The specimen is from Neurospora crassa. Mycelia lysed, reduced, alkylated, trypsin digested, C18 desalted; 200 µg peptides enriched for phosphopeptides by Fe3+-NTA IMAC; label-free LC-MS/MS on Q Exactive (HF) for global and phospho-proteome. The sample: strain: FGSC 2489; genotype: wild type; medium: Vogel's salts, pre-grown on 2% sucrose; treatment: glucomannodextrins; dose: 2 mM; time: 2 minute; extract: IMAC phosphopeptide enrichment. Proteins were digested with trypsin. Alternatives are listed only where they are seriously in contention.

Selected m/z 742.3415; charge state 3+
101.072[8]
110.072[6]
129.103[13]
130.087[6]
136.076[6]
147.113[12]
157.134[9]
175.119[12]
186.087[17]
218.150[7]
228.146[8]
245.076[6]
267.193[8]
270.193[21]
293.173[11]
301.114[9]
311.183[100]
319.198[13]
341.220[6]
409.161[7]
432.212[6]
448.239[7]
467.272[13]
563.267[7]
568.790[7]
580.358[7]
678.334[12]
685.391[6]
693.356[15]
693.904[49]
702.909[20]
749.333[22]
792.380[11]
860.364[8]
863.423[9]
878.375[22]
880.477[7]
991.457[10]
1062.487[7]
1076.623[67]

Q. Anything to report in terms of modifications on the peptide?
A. Yes, the peptide carries phosphorylation on S3.

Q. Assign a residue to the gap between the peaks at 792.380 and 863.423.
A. That is a gap of 71.043, so it matches alanine (A) (residue mass 71.037).

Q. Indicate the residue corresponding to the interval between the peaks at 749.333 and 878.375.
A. Gap: 129.042 | Match: glutamate (E) | Residue mass: 129.043

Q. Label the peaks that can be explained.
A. y1 +K (147.113) | y2 +A (218.150) | y3 +T (319.198) | y4 +E (448.239) | y5 +D (563.267) | y7 +GE (749.333) | y8 +E (878.375) | y9 +I (991.457) | y10 +A (1062.487) | b2 +RL (270.193) | b5 +S(ph)QI (678.334) | b6 +N (792.380) | b7 +A (863.423) | b7 2+ (432.212) | y1-H2O (129.103) | y1-NH3 (130.087) | y8-H2O (860.364) | b4-H3PO4 (467.272) | b5-H3PO4 (580.358) | b11-H3PO4 2+ (568.790) | internal NAD (301.114) | immonium Q (101.072)

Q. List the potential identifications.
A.
#1 RLS(ph)QINADGQAIEGEDETAK: confident, 99%

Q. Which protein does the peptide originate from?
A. Protein sip-5 (sip-5, Q7S6X4), residues 767 to 786.